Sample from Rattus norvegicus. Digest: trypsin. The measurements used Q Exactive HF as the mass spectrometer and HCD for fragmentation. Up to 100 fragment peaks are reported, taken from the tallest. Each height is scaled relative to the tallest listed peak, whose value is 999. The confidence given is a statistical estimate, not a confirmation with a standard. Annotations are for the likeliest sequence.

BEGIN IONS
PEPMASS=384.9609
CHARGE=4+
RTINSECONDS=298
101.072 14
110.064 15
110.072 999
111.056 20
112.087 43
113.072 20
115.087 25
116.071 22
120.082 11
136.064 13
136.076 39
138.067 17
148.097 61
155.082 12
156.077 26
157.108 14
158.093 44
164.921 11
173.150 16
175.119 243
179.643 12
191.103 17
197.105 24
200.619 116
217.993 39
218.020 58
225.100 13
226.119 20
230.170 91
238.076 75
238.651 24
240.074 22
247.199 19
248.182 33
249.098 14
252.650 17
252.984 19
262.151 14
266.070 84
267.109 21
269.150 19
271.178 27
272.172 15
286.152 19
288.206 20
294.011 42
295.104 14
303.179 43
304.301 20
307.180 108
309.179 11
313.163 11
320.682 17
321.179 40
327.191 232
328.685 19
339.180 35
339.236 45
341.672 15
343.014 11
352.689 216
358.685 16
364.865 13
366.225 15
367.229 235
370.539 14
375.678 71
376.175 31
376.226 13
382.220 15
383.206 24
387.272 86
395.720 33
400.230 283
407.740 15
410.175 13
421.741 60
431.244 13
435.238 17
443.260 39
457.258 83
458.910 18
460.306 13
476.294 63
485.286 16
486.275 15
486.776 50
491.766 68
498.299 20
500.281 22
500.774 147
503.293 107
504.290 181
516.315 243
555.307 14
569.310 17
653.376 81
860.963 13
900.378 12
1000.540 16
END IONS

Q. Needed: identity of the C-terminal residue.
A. It is arginine (R).

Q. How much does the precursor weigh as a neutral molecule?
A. Applying (m/z − 1.00728) × 4 yields 1535.814 Da.

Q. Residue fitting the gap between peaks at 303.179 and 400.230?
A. The match is proline (P): gap 97.051, residue mass 97.053.

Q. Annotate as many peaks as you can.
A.
175.119  y1
303.179  y2
400.230  y3
200.619  y3²⁺
269.150  y4²⁺
421.741  b6²⁺
457.258  b7²⁺
1000.540  b8
500.774  b8²⁺
157.108  y1-H2O
158.093  y1-NH3
286.152  y2-NH3
382.220  y3-H2O
383.206  y3-NH3
339.180  y6-H2O²⁺
555.307  b3-NH3
491.766  b8-H2O²⁺
101.072  immonium Q
110.072  immonium H
112.087  immonium R-NH3
230.170  intact tag

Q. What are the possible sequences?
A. [+229.1629]-REGQAAASHPQR
Match probability: 99%